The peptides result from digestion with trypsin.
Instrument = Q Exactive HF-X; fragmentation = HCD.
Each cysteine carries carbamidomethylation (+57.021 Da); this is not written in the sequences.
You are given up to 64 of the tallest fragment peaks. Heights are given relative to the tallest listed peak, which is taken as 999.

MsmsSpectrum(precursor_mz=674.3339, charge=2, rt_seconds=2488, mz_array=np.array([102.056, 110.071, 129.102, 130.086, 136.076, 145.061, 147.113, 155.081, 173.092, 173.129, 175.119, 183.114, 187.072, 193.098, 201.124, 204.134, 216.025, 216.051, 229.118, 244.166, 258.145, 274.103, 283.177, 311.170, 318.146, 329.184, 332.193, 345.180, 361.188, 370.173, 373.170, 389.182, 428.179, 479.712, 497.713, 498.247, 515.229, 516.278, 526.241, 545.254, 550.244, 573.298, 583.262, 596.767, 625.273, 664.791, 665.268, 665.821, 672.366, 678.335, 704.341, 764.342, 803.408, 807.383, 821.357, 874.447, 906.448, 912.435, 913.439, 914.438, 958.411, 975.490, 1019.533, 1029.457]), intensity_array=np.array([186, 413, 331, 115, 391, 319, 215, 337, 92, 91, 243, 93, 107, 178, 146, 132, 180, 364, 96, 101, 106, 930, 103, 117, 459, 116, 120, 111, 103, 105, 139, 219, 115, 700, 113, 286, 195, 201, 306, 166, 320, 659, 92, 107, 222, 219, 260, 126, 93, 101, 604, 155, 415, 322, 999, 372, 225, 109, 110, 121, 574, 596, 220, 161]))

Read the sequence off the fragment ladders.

The precursor, m/z 674.3339 with charge state 2+, has neutral mass 1346.653 Da.

The y series goes from the C-terminus, and its starting value is water plus a proton (19.018):
y1 147.113: +128.095 = K
y2 204.134: +57.021 = G
y(n) 332.193: +128.059 = a gap, perhaps Q, or A + G
y(n) 516.278: +184.085 = a gap, perhaps P + S
y(n) 573.298: +57.020 = G
y(n) 704.341: +131.043 = M
y(n) 803.408: +99.067 = V
y(n) 874.447: +71.039 = A
y(n) 975.490: +101.043 = T
The gap from the last y ion to the whole peptide (MH+) is 372.17, which corresponds to possibly W + W

b ions read from the N-terminal end; the starting point is a proton (1.007):
b2 145.061: +144.054 = a gap, perhaps G + S
b3 274.103: +129.042 = E
b4 373.170: +99.067 = V
b6 545.254: +172.084 = a gap, perhaps A + T

What the steps support is {144.054}EVTAVMG{184.085}{128.059}GK; they leave the rest open.

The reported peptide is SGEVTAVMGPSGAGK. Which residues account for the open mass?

- SG: calculated 144.053, observed 144.054
- PS: calculated 184.085, observed 184.085
- GA: calculated 128.059, observed 128.059
Total: 1346.650 Da calculated, 1346.653 Da from the precursor.

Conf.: 0.99
Ion assignments:
- imm. E, 102.056
- y1-H2O, 129.102
- y1-NH3, 130.086
- b2, 145.061
- y1, 147.113
- y2, 204.134
- y3-NH3, 258.145
- b3, 274.103
- y4, 332.193
- int(PSGAG), 370.173
- b4, 373.170
- y6, 516.278
- b6, 545.254
- y7, 573.298
- precursor-NH3(2+), 665.821
- y8, 704.341
- y9, 803.408
- y10, 874.447
- y11, 975.490